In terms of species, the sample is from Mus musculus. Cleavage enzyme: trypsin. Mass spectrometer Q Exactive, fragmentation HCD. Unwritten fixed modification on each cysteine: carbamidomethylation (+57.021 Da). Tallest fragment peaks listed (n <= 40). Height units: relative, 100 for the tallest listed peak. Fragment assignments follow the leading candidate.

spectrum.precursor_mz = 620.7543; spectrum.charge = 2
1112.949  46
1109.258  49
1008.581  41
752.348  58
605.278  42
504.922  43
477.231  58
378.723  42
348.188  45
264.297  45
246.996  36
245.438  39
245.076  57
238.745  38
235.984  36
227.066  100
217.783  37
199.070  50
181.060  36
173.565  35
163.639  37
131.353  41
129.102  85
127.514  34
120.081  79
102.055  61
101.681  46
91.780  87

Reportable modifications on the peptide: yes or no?
None to report.

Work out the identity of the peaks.
y3 +SNK = 348.188, y4 +E = 477.231, y5 +Q = 605.278, y6 +F = 752.348, b2 +ED = 245.076, y1-H2O = 129.102, b2-H2O = 227.066, a1 = 102.055, imm(F) = 120.081

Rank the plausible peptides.
EDEDFQESNK
Confidence: 99%

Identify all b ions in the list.
b2.

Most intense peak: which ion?
The identity of the m/z 227.066 peak is b2-H2O: the first 2 residues (ED), charge 1+ after loss of water.

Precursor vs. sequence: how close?
Theoretical m/z 620.7518; mass error +4.0 ppm.

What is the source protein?
Ceruloplasmin (Cp, Q61147), residues 605 to 614.